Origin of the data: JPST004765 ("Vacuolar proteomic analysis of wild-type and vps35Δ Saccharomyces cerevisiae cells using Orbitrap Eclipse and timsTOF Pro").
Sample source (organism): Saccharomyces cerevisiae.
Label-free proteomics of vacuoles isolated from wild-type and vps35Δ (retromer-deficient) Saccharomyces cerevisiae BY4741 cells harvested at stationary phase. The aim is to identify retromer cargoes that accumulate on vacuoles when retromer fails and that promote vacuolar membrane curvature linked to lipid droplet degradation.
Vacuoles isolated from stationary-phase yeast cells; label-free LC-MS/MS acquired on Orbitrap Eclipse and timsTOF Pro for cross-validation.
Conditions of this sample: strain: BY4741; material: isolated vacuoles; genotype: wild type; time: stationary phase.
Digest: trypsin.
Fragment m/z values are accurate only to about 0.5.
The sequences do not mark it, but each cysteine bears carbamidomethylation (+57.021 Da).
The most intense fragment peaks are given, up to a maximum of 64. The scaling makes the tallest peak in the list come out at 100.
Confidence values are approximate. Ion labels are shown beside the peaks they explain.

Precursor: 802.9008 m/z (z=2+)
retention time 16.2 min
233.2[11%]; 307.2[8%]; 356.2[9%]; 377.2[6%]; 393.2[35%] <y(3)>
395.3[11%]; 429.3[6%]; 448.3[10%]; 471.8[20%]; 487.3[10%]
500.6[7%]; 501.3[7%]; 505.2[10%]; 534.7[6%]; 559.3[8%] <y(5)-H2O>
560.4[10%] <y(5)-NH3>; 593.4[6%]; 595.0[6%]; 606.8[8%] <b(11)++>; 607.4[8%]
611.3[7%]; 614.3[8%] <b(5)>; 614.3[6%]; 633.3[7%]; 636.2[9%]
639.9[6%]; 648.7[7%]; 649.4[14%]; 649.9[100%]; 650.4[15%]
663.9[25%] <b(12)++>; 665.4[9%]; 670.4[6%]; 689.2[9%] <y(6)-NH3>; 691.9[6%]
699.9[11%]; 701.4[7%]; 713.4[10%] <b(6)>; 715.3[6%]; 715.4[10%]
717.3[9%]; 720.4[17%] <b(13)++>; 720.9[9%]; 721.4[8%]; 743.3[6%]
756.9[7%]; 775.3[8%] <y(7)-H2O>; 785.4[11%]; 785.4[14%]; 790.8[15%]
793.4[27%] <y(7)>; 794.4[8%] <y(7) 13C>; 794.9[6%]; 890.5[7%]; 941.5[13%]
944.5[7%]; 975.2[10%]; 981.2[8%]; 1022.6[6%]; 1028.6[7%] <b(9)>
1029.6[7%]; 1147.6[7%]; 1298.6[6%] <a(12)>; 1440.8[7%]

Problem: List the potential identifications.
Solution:
1. NVDREVVSEAINIM(+15.99) - 99%

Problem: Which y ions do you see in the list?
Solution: y3 and y7.

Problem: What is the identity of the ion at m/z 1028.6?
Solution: m/z 1028.6 is identified as b(9), representing the first 9 residues (NVDREVVSE), charge 1+.

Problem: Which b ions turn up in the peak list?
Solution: b5, b6, b9, b11, b12 and b13.

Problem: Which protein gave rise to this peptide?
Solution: Fatty acid synthase subunit alpha (FAS2, P19097), residues 427 to 440.